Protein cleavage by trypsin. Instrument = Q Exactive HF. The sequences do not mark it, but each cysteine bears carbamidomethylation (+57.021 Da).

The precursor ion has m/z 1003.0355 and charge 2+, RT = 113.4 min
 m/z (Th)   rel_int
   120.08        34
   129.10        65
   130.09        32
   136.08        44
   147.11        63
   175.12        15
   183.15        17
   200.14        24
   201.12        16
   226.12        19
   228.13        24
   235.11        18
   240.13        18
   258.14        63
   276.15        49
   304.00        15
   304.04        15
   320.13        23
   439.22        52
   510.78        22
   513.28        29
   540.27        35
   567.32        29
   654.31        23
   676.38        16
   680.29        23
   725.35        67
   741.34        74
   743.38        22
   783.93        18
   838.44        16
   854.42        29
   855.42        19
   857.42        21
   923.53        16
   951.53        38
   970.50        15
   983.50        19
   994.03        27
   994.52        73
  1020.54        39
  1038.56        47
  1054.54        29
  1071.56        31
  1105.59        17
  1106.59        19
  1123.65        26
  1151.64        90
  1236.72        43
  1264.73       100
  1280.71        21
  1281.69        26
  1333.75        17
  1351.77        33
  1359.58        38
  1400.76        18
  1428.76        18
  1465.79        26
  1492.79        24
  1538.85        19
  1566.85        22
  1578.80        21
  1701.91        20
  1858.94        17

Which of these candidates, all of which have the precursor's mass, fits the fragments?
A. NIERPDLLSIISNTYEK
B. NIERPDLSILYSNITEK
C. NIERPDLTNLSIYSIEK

Which one? A, NIERPDLLSIISNTYEK.

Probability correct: 0.99
Annotated peaks: 147.11 [y1] | 276.15 [y2] | 439.22 [y3] | 540.27 [y4] | 654.31 [y5] | 741.34 [y6] | 854.42 [y7] | 1054.54 [y9] | 1280.71 [y11] | 1492.79 [y13] | 228.13 [b2] | 513.28 [b4] | 725.35 [b6] | 838.44 [b7] | 951.53 [b8] | 1038.56 [b9] | 1151.64 [b10] | 1264.73 [b11] | 1351.77 [b12] | 676.38 [b12^2+] | 1465.79 [b13] | 1566.85 [b14] | 783.93 [b14^2+] | 1858.94 [b16] | 129.10 [y1-H2O] | 130.09 [y1-NH3] | 258.14 [y2-H2O] | 1020.54 [b9-H2O] | 510.78 [b9-H2O^2+] | 567.32 [b10-H2O^2+] | 1333.75 [b12-H2O] | 200.14 [a2] | 923.53 [a8] | 1123.65 [a10] | 1538.85 [a14] | 994.03 [precursor-H2O^2+] | 994.52 [precursor-NH3^2+] | 201.12 [internal LS] | 136.08 [imm(Y)]